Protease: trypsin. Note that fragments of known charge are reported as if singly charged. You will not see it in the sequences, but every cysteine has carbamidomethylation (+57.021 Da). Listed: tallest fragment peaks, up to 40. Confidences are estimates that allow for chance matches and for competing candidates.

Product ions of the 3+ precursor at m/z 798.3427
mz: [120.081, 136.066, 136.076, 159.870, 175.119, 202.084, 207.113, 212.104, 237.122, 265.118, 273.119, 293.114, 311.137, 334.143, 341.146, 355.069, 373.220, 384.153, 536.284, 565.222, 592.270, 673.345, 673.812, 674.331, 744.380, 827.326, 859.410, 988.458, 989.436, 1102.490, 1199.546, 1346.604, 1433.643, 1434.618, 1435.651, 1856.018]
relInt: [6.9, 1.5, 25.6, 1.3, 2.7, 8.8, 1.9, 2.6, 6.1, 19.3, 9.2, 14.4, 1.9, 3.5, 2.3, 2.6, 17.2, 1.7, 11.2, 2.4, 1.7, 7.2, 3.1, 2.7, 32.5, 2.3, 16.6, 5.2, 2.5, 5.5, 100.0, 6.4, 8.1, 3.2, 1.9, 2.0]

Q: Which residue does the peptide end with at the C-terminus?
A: Residue: arginine (R).

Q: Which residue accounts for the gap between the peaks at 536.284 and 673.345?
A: Between the peaks lies a gap of 137.061, matching histidine (H), for which the residue mass is 137.059.

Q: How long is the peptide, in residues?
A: 20 residues long.

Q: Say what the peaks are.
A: {"175.119": "y1", "373.220": "y3", "536.284": "y4", "673.345": "y5", "744.380": "y6", "859.410": "y7", "988.458": "y8", "1102.490": "y9", "1199.546": "y10", "1346.604": "y11", "673.812": "y11²⁺", "1433.643": "y12", "293.114": "b2", "565.222": "b5", "265.118": "a2", "202.084": "SN internal", "212.104": "PN internal", "273.119": "SNA internal", "341.146": "PNE internal", "120.081": "imm(F)", "136.076": "imm(Y)"}

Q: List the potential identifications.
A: YESNAMTYSFPNEN(+0.98)AHYPTR, very high

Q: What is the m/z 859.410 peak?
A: The peak at m/z 859.410 belongs to y7, i.e. the last 7 residues (NAHYPTR), charge 1+.

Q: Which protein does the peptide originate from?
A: Glucosidase II subunit alpha (LOC113506768, A0A7E5WX35, Trichoplusia ni), residues 850 to 869; number of other genes with the same peptide: 1.

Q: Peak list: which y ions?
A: y1, y3, y4, y5, y6, y7, y8, y9, y10, y11 and y12.

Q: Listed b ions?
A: b2 and b5.